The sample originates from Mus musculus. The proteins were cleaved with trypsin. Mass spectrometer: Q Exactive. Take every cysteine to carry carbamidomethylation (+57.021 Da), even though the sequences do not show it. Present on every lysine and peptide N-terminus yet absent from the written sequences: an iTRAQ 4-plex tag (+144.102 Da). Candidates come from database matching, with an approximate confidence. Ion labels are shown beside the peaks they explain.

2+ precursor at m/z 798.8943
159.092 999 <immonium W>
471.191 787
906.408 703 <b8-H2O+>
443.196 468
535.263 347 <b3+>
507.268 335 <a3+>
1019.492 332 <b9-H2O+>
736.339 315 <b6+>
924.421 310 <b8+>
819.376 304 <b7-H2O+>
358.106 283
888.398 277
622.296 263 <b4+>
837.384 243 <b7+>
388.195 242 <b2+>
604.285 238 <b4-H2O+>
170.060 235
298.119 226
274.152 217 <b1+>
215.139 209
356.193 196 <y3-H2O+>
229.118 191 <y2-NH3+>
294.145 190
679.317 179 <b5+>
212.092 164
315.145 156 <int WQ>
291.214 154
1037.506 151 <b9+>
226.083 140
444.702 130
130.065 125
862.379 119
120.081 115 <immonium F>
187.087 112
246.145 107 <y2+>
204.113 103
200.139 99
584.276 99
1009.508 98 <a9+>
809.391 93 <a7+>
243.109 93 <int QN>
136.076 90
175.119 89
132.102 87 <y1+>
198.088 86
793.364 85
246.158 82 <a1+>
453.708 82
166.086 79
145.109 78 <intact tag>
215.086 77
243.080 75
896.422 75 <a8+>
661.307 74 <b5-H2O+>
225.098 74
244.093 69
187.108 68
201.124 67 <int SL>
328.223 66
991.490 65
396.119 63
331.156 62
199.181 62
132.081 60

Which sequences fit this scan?
ENFSGGTSLWQNI
P(correct): 0.99

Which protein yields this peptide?
Calcium/calmodulin-dependent protein kinase type II subunit delta (Camk2d, Q6PHZ2), residues 487 to 499.

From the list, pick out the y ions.
y1 and y2.